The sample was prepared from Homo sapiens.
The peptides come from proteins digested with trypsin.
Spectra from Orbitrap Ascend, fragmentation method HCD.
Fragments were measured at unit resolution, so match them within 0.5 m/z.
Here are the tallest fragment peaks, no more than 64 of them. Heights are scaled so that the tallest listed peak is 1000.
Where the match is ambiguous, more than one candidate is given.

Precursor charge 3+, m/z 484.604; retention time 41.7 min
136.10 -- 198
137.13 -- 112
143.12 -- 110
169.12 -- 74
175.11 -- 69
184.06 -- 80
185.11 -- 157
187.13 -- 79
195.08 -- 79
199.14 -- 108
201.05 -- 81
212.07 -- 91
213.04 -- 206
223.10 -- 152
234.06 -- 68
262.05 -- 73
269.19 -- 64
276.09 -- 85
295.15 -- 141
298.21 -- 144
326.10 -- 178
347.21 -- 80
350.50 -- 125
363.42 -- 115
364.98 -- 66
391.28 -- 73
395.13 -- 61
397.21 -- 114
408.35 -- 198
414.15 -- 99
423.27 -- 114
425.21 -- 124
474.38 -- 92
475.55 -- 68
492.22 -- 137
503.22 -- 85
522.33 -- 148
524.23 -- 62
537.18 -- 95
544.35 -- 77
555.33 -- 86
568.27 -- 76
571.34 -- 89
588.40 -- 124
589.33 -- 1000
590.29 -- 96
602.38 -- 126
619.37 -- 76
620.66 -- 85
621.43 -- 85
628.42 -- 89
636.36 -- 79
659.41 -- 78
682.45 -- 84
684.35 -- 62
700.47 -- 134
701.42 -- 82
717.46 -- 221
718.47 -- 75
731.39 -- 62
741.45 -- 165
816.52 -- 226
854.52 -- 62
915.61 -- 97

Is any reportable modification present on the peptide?
Yes, it is modified: a heavy SILAC label on R13.

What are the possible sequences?
1. NPPDIVVQPGHIR(+10.01): 0.99

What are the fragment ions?
y1: 185.11
y2: 298.21
y4: 492.22
y5: 589.33
y5++: 295.15
y6: 717.46
y7: 816.52
y8: 915.61
b2: 212.07
b5: 537.18
b6: 636.36
y5-H2O: 571.34
b2-NH3: 195.08
b6-NH3: 619.37
b8-H2O++: 423.27
a2: 184.06
y5 isotope: 590.29
y6 isotope: 718.47

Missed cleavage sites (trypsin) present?
Zero missed sites.

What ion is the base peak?
What appears at m/z 589.33 is y5, namely the last 5 residues (PGHIR), charge 1+.